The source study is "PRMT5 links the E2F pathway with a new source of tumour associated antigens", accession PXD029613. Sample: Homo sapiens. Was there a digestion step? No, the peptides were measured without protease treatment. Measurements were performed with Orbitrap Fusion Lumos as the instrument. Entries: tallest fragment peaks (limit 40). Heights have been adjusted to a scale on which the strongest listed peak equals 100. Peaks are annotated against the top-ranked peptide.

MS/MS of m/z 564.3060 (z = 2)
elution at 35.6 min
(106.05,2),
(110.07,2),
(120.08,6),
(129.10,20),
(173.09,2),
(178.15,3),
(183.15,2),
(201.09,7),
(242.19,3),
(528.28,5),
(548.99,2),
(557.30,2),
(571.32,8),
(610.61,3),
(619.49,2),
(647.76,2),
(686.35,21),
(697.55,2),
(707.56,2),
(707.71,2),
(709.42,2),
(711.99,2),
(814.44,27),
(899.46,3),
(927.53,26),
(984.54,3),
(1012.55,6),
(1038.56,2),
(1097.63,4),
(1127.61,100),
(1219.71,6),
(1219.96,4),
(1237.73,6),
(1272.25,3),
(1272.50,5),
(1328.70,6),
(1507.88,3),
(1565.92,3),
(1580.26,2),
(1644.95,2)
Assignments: 1127.61 (precursor), 814.44 (y7), 927.53 (y8), 686.35 (y6), 571.32 (y5), 201.09 (b2), 1012.55 (b9), 984.54 (a9), 899.46 (b8), 557.30 (b5), 1038.56 (y9-H2O), 173.09 (a2)
Candidate sequences: {"AEIKDGERLP": "99%"}
Mods: none | Calculated mass: 1126.5982 Da | Mass error: -0.7 ppm | Explained intensity: 66% | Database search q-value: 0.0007 | From protein: Coatomer subunit beta' (COPB2, P35606) | Species: Homo sapiens | Observed mass: 1126.597 Da | Order not fixed by the main ion series: A1-E2, G6-R8